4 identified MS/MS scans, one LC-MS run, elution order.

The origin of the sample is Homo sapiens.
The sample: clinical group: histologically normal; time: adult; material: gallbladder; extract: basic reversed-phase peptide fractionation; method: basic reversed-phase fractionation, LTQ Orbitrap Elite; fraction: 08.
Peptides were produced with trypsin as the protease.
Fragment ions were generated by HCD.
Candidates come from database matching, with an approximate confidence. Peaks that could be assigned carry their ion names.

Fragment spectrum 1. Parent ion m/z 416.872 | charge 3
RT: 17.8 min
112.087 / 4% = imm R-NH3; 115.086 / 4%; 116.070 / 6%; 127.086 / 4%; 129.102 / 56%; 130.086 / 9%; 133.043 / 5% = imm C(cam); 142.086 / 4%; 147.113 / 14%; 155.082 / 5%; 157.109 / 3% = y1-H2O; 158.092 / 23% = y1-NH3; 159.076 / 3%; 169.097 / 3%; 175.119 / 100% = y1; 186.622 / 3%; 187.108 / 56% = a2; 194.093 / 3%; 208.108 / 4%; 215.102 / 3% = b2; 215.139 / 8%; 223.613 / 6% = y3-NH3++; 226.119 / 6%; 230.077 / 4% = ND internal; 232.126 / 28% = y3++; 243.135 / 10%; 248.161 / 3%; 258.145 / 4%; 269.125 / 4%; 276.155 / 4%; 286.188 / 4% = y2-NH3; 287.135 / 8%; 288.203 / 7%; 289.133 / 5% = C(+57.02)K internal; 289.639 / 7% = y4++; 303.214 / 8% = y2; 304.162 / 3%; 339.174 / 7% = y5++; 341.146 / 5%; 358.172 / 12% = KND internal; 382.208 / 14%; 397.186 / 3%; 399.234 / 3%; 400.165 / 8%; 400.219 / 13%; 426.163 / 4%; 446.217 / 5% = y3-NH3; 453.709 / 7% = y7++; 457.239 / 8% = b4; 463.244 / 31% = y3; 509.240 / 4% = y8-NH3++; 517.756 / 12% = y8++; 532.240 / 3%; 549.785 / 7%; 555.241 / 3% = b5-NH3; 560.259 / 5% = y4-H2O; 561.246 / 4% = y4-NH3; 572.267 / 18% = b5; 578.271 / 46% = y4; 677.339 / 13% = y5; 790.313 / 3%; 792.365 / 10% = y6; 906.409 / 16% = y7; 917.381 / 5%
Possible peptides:
1. DVKNDVN(+0.98)C(+57.02)KR (0.99)
PTMs: deamidation on N7 and carbamidomethylation on C8
Chemical formula: C49H85N17O19S
Residues the ladder does not order: D1-V2

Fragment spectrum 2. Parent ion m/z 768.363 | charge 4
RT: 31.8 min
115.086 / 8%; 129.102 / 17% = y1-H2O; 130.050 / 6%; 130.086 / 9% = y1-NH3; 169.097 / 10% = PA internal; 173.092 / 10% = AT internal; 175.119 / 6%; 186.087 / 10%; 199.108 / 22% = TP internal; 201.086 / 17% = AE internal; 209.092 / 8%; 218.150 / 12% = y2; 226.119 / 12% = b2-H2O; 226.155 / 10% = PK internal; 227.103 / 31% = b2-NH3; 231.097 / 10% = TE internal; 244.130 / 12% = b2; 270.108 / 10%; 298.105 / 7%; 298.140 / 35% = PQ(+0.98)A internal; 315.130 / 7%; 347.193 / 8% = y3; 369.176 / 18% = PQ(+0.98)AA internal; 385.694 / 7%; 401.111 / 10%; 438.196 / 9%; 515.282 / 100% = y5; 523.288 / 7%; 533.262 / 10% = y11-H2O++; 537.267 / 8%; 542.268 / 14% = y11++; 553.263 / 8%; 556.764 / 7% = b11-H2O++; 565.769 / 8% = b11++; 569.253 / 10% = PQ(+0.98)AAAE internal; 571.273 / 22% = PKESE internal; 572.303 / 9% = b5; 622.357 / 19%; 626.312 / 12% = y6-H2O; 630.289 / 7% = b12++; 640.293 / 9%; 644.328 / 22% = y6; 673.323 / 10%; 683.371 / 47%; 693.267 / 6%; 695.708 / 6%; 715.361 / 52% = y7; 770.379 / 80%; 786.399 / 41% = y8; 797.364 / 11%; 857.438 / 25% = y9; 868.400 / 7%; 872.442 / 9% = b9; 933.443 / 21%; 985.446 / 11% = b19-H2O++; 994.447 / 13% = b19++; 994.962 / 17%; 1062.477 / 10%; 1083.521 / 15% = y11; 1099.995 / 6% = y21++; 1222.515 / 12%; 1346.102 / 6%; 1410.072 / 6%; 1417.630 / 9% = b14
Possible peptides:
1. DKKAEGAATEEEGTPKESEPQ(+0.98)AAAEPAEAK (0.90)
PTMs: deamidation on Q21
Chemical formula: C127H204N34O54
Residues the ladder does not order: D1-K2, K3-E5, G6-T9, G13-T14, P15-E19, P20-Q21, P26-A27, A29-K30

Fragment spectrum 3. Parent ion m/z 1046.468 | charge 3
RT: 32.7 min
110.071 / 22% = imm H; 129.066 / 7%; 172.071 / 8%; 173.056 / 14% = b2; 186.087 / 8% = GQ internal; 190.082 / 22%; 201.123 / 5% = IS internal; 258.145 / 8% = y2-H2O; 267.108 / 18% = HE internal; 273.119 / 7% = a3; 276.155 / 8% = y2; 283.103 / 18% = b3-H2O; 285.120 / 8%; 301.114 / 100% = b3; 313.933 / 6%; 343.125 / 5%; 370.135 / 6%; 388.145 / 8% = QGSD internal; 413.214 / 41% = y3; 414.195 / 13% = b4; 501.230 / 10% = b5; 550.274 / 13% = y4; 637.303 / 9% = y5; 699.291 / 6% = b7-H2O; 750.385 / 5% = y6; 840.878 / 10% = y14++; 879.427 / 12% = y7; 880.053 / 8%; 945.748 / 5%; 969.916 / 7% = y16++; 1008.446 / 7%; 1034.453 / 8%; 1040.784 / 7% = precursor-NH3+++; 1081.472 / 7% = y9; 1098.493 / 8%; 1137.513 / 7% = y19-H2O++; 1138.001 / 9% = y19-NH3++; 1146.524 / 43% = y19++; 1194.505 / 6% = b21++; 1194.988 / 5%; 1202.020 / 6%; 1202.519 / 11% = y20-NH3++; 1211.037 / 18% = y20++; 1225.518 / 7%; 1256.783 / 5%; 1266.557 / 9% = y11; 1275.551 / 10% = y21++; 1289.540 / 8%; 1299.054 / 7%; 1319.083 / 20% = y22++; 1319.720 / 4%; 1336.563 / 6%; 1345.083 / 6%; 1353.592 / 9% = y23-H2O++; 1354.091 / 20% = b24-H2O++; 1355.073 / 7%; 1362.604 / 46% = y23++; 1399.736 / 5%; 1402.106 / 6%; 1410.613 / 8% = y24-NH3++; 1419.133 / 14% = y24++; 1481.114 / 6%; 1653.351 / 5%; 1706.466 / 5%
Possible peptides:
1. N(+0.98)GQISSEEPKQEEEREQGSDEISHHEK (0.95)
PTMs: deamidation on N1
Chemical formula: C126H197N39O55
Residues the ladder does not order: N1-G2, P9-Q11, E14-E16, Q17-G18, S19-D20, E26-K27

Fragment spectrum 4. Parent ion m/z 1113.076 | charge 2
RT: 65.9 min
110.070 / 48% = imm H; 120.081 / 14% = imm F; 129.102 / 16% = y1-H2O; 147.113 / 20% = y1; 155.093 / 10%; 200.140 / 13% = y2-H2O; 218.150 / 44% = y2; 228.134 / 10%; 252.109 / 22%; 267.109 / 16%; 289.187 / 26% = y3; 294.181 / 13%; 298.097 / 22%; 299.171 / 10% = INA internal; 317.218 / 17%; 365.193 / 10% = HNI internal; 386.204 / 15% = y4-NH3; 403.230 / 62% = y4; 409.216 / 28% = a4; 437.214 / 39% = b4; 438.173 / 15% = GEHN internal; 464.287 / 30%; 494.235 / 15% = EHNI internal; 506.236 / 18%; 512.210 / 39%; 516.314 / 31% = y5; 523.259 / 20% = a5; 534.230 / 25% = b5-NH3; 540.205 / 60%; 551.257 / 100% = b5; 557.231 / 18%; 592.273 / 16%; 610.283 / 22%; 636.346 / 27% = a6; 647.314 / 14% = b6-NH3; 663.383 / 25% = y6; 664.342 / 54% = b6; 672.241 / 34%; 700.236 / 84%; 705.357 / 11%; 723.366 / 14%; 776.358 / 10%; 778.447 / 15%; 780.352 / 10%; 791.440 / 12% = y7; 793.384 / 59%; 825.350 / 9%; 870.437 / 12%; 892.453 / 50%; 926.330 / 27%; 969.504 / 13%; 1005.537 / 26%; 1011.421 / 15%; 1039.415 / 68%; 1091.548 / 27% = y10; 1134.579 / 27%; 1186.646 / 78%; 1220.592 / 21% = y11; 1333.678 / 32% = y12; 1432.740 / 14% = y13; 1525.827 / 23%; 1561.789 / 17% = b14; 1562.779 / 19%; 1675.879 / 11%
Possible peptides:
1. LGEHNIKVLEGNEQFINAAK isolated at M+1 (0.90)
PTMs: none
Chemical formula: C98H158N28O31
Residues the ladder does not order: L1-H4, G11-E13